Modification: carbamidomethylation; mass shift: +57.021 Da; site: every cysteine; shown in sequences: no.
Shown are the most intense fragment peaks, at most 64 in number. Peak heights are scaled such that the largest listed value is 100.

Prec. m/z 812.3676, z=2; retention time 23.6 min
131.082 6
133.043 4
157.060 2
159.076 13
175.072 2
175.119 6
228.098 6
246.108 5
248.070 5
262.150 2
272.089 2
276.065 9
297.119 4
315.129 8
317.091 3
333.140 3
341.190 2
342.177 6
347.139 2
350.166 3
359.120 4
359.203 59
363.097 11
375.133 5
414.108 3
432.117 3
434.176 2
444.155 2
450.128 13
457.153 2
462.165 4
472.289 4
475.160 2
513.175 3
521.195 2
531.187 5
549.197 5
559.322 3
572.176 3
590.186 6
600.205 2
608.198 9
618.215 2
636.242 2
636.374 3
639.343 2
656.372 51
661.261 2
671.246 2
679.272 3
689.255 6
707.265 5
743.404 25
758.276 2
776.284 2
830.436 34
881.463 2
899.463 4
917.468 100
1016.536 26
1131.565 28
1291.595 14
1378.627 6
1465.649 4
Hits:
1. SASSCDVSSSPSLPSR [0.99]
Modified residues: only the fixed ones
Formula: C63H106N20O28S
Calculated mass: 1622.7206 Da
Peak identities: 917.468 is y(9), 359.203 is y(3), 656.372 is y(6), 830.436 is y(8), 1131.565 is y(11), 1016.536 is y(10), 743.404 is y(7), 1291.595 is y(12), 450.128 is int(SSCD), 159.076 is b(2), 363.097 is int(SCD), 276.065 is int(CD), 608.198 is b(6), 315.129 is b(4)-H2O, 131.082 is a(2), 342.177 is y(3)-NH3, 228.098 is b(3)-H2O, 1378.627 is y(13), 689.255 is b(7)-H2O, 590.186 is b(6)-H2O, 175.119 is y(1), 246.108 is b(3), 375.133 is int(CDV), 707.265 is b(7), 248.070 is int(SC), 899.463 is y(9)-H2O, 472.289 is y(4), 133.043 is C(cam) immonium, 462.165 is int(SCDV), 1465.649 is y(14), 559.322 is y(5), 679.272 is a(7), 333.140 is b(4), 262.150 is y(2), 157.060 is int(SS-H2O), 475.160 is b(5)-H2O, 639.343 is y(6)-NH3, 776.284 is b(8)-H2O, 341.190 is y(3)-H2O, 175.072 is int(SS)

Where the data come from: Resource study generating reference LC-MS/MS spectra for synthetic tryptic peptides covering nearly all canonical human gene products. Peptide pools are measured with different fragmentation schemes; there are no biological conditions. Experimental condition: run type: standard. Dissociation method: HCD. No biological sample was used; the peptides were synthesised.